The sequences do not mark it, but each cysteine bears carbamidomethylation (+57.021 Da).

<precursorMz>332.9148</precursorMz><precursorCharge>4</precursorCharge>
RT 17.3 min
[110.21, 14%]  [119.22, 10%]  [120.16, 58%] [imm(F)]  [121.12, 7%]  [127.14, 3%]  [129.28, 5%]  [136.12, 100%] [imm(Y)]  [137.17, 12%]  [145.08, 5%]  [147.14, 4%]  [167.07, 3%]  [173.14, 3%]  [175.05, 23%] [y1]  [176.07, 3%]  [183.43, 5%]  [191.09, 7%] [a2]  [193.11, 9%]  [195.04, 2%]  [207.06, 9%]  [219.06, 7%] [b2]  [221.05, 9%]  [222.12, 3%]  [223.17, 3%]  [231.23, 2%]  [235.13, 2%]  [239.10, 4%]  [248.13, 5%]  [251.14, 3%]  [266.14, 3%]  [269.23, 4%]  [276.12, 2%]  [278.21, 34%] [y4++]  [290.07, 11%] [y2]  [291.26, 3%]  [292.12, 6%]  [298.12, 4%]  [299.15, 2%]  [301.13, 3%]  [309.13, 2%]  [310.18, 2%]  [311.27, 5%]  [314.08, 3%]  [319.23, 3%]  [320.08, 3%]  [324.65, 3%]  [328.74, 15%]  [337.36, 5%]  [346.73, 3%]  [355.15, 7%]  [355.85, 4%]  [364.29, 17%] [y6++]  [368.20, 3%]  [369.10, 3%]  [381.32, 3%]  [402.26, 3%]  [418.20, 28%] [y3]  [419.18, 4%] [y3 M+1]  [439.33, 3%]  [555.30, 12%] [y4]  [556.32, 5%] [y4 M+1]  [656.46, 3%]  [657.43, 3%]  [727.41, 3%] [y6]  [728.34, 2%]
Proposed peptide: FAYGYATHKDR - very high, 99%
Elemental formula: C61H85N17O17; Intensity explained: 57%; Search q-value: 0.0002; Neutral mass: 1327.630 Da; Order taken from the database: F1-A2, Y3-Y5, A6-T7

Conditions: The sample was obtained from Methylorubrum extorquens PA1. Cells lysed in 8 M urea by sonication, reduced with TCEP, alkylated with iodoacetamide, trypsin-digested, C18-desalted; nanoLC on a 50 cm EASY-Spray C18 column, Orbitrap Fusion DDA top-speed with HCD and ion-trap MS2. The proteins were cleaved with trypsin. Spectra were acquired by HCD fragmentation; the instrument was Orbitrap Fusion. MS2 resolution: low (0.5 m/z tolerance).